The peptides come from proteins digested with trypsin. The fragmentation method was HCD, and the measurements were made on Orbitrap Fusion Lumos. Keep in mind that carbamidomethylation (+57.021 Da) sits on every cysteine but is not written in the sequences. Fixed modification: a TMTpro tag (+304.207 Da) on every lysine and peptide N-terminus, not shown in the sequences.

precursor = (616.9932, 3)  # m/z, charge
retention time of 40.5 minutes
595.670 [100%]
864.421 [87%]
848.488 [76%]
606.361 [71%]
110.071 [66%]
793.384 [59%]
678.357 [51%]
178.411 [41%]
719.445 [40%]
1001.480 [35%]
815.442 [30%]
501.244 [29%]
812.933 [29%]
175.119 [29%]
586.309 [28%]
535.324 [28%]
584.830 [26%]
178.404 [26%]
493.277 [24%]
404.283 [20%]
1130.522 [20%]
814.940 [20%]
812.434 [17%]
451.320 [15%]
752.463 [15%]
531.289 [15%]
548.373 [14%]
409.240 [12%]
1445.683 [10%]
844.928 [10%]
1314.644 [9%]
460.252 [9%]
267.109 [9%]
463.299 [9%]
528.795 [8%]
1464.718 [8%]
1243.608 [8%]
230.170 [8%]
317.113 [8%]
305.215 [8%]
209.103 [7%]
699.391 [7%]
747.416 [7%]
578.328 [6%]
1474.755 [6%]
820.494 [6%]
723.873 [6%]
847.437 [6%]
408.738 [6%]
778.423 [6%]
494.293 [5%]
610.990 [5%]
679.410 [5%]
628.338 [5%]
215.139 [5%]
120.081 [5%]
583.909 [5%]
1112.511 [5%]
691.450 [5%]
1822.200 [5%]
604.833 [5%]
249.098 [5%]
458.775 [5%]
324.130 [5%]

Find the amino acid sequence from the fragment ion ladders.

Taking the precursor at m/z 616.9932 with its charge of 3+, we get a neutral mass of 1847.958 Da.

Beginning at water plus a proton (19.018), read the y ions from the C-terminus:
y1 175.119: +156.101 = R
y? 460.252: +285.133 = a gap that fits E + R, or V + W (order open)
y? 531.289: +71.037 = A
y? 678.357: +147.068 = F
y? 793.384: +115.027 = D
y? 864.421: +71.037 = A
y? 1001.480: +137.059 = H
y? 1130.522: +129.042 = E
y? 1243.608: +113.086 = L/I
y? 1314.644: +71.036 = A
y? 1445.683: +131.039 = M
What remains between the final y ion and the whole peptide (MH+)? 403.28 = V with the terminal +304.21

b ions read from the N-terminal end; the starting point is a proton (1.007):
b1 404.283: +403.276 = V with the terminal +304.21
b2 535.324: +131.041 = M
b3 606.361: +71.037 = A
b4 719.445: +113.084 = L/I
b5 848.488: +129.043 = E

Putting the steps together: VMALEHADFA<285.133>R. This is not a full sequence. Leu and Ile weigh the same, so both are written L.

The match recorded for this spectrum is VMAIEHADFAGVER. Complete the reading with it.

285.133: GVE, 285.132 by calculation
The whole peptide comes to 1847.952 Da, against 1847.958 measured.

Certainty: 99%
Explained peaks: 110.071 -> immonium H, 120.081 -> immonium F, 175.119 -> y1, 209.103 -> int. HA, 249.098 -> int. EH-H2O, 267.109 -> int. EH, 305.215 -> whole tag, 324.130 -> int. HAD, 404.283 -> b1, 460.252 -> y4, 493.277 -> b6(2+), 501.244 -> y9(2+), 528.795 -> b7(2+), 531.289 -> y5, 535.324 -> b2, 586.309 -> b8(2+), 606.361 -> b3, 610.990 -> precursor-H2O(3+), 678.357 -> y6, 691.450 -> a4, 719.445 -> b4, 723.873 -> b11(2+), 793.384 -> y7, 820.494 -> a5, 848.488 -> b5, 864.421 -> y8, 1001.480 -> y9, 1112.511 -> y10-H2O, 1130.522 -> y10, 1243.608 -> y11, 1314.644 -> y12, 1445.683 -> y13